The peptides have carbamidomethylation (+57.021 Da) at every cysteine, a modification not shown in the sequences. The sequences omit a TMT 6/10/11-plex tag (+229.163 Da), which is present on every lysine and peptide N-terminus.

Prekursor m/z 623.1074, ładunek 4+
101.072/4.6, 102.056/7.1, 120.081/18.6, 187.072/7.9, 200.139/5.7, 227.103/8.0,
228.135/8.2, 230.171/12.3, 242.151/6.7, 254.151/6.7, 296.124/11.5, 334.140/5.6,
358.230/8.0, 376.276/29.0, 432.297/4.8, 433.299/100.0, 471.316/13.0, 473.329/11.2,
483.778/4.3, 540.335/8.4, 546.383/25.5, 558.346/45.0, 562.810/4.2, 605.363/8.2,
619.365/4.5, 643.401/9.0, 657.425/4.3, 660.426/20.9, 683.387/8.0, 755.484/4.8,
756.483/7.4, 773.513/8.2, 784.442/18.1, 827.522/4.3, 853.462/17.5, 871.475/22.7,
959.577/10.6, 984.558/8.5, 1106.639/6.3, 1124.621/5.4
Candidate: QLSPESLGTLQFGELNLGK
ID confidence: 0.99
PTMs: only the fixed ones
Molecular formula: C106[13C]8H187N25[15N]2O34
Explained intensity: 85%
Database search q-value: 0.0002
Neutral mass: 2488.400 Da
Residues whose order the peaks leave open: P4-E5, G8-Q11, G13-E14
What each peak is: 101.072 -> imm(Q); 102.056 -> imm(E); 120.081 -> imm(F); 187.072 -> internal GE; 200.139 -> internal LN-CO; 227.103 -> internal PE; 228.135 -> internal LN; 230.171 -> intact tag; 242.151 -> internal LQ; 334.140 -> internal FGE; 358.230 -> b1; 376.276 -> y1; 433.299 -> y2; 471.316 -> b2; 540.335 -> b3-H2O; 546.383 -> y3; 558.346 -> b3; 643.401 -> y4-NH3; 660.426 -> y4; 756.483 -> y5-NH3; 773.513 -> y5; 784.442 -> b5; 853.462 -> b6-H2O; 871.475 -> b6; 959.577 -> y7; 984.558 -> b7; 1106.639 -> y8; 1124.621 -> b9-H2O

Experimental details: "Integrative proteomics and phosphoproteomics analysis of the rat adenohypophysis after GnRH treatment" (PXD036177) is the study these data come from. Sample: Rattus norvegicus. Conditions of this sample: material: adenohypophysis; multiplexed conditions: negative control and GnRH (gonadorelin) treated. The digesting enzyme was trypsin. Fragmentation: HCD; instrument: Q Exactive HF.